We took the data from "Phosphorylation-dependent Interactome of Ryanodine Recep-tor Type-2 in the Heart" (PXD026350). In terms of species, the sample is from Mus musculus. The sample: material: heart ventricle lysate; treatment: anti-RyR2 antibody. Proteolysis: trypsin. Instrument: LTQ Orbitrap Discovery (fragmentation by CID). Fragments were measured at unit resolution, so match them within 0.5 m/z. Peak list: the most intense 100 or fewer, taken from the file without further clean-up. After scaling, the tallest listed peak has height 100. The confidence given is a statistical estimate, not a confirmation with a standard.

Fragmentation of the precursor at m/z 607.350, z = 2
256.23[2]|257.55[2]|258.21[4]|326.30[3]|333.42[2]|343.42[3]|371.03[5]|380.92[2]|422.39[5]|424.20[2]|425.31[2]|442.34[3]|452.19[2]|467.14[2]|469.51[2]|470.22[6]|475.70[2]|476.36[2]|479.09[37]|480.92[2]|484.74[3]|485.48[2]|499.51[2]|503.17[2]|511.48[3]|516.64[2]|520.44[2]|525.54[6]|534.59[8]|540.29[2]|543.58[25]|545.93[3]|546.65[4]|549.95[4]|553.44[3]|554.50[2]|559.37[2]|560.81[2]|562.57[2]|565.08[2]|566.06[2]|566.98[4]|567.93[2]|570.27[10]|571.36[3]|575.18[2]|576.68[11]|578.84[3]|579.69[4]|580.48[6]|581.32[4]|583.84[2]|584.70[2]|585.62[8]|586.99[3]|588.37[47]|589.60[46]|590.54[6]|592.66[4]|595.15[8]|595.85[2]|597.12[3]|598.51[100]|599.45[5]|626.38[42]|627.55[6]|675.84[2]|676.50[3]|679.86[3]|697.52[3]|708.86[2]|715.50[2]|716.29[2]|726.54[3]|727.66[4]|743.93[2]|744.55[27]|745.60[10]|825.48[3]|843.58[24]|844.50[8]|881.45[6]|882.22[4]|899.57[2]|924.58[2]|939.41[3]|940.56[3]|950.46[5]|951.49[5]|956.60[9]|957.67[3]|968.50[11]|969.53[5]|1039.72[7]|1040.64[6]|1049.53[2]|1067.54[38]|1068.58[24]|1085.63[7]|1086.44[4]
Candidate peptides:
1. [Carbamidomethyl]-AELVRPGTSVK, 0.90
Chemical formula: C52H92N16O17
Monoisotopic mass: 1212.6826 Da
Bond coverage: 8 of 10
Assignments: 598.51 = parent-H2O++ | 588.37 = y6+ | 626.38 = b5+ | 1067.54 = b10+ | 479.09 = y9++ | 744.55 = y7+ | 543.58 = y10++ | 843.58 = y8+ | 968.50 = b9+ | 570.27 = y6-H2O+ | 745.60 = y7+ isotope | 956.60 = y9+ | 534.59 = b10++ or y10-H2O++ | 844.50 = y8+ isotope | 1085.63 = y10+ | 627.55 = b5+ isotope | 881.45 = b8+ | 470.22 = b4+ | 969.53 = b9+ isotope | 951.49 = b9-NH3+ | 950.46 = b9-H2O+ | 1086.44 = y10+ isotope | 258.21 = b2+ | 442.34 = a4+ | 957.67 = y9+ isotope | 825.48 = y8-H2O+ | 452.19 = b4-H2O+